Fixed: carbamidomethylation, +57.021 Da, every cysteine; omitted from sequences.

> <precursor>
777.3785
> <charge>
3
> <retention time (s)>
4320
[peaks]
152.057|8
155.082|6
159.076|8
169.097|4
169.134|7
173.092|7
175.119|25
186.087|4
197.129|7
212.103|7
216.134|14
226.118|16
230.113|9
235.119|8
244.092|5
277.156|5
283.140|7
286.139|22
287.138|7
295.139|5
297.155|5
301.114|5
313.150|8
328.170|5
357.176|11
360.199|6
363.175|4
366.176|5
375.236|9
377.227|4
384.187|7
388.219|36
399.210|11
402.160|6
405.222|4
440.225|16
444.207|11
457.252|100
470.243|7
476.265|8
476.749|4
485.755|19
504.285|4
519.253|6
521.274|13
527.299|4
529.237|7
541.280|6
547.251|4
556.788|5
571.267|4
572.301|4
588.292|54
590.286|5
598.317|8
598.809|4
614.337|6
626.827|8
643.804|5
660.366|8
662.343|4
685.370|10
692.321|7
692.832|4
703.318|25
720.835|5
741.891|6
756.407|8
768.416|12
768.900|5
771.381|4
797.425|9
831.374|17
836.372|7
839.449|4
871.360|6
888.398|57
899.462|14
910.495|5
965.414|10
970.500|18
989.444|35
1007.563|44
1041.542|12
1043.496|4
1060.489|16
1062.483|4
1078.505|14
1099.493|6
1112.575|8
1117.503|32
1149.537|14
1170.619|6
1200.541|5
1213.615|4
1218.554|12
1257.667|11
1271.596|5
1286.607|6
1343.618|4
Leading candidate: GDLASKPVMAAATGATGQDMPGQR
Assignment confidence: high, 99%
Modifications: none
Elemental formula: C95H160N30O34S2
Calculated monoisotopic mass: 2329.1155 Da
Share of listed intensity explained: 64%
Protein match: Sarcosine oxidase, gamma subunit family (SPO2344, Q5LQY8)
Taxon: Ruegeria pomeroyi
Measured neutral mass: 2329.114 Da
Ions assigned: 155.082 (internal PG) | 159.076 (internal AS) | 169.134 (internal PV-CO) | 173.092 (internal AT) | 175.119 (y1) | 186.087 (internal GQ) | 197.129 (internal PV) | 212.103 (internal ATG-H2O) | 216.134 (internal SK) | 230.113 (internal ATG) | 244.092 (internal QD) | 283.140 (internal PGQ) | 286.139 (b3) | 301.114 (internal GQD) | 328.170 (internal PVM) | 357.176 (b4) | 360.199 (y3) | 402.160 (internal TGQD) | 440.225 (y4-NH3) | 444.207 (b5) | 457.252 (y4) | 470.243 (internal PVMAA) | 476.749 (b10-H2O^2) | 485.755 (b10^2) | 521.274 (b11^2) | 541.280 (internal PVMAAA) | 556.788 (b12^2) | 571.267 (y5-NH3) | 572.301 (b6) | 588.292 (y5) | 626.827 (b14-H2O^2) | 662.343 (b15-H2O^2) | 703.318 (y6) | 768.416 (b8) | 771.381 (p-H2O^3) | 831.374 (y7) | 888.398 (y8) | 899.462 (b9) | 970.500 (b10) | 989.444 (y9) | 1041.542 (b11) | 1060.489 (y10) | 1078.505 (b23^2) | 1099.493 (y11-H2O) | 1112.575 (b12) | 1117.503 (y11) | 1200.541 (y12-H2O) | 1213.615 (b13) | 1218.554 (y12)
Likely co-fragmented peptide: APQSYPIHGIDISR, 2+, precursor 777.40. Ions: 169.097 (b2) | 297.155 (b3) | 375.236 (y3) | 384.187 (b4) | 547.251 (b5) | 660.366 (y6) | 797.425 (y7) | 1007.563 (y9) | 1170.619 (y10)

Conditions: Species listed for the study: Alteromonas macleodii and Ruegeria pomeroyi DSS-3. The digesting enzyme was trypsin. The measurements were made on Orbitrap Fusion.